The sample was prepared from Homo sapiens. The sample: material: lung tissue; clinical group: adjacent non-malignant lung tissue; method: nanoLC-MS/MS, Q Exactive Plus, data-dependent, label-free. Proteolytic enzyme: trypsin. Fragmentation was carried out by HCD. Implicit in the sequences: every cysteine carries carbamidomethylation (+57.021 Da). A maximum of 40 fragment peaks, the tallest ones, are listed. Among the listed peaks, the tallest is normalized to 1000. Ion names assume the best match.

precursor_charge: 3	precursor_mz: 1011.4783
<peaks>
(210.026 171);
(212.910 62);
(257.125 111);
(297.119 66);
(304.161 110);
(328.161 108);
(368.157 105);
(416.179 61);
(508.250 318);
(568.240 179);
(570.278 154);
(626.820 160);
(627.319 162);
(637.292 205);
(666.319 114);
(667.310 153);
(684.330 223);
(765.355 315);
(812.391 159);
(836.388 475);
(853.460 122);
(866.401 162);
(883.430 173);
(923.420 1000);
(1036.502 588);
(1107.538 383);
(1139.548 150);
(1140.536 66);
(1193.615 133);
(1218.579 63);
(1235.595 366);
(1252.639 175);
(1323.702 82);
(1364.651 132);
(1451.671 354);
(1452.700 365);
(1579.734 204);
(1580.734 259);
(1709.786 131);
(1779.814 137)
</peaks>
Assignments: 304.161 -> y2, 508.250 -> y4, 637.292 -> y5, 765.355 -> y6, 836.388 -> y7, 923.420 -> y8, 1036.502 -> y9, 1107.538 -> y10, 1235.595 -> y11, 1364.651 -> y12, 1451.671 -> y13, 1579.734 -> y15, 1779.814 -> y17, 257.125 -> b2, 684.330 -> b7, 812.391 -> b8, 883.430 -> b9, 1139.548 -> b11, 1252.639 -> b12, 1452.700 -> b14, 1218.579 -> y11-17, 297.119 -> b3-17, 368.157 -> b4-17, 568.240 -> b6-17, 666.319 -> b7-18, 667.310 -> b7-17, 866.401 -> b9-17, 328.161 -> QAQ internal, 416.179 -> ASEQ internal, 1580.734 -> y15 isotope
Candidates, best first:
- QQGAEAVQAQQLAEGASEQALSAQEGFER as its M+1 isotope | high
Modified residues: none
Share of listed intensity explained: 85%
Bond coverage: 18 of 28
Organism: Homo sapiens
Precursor neutral mass: 3031.413 Da (M+1 peak)
Order not fixed by the main ion series: G3-V7, A13-E14, G15-A16, G26-F27, E28-R29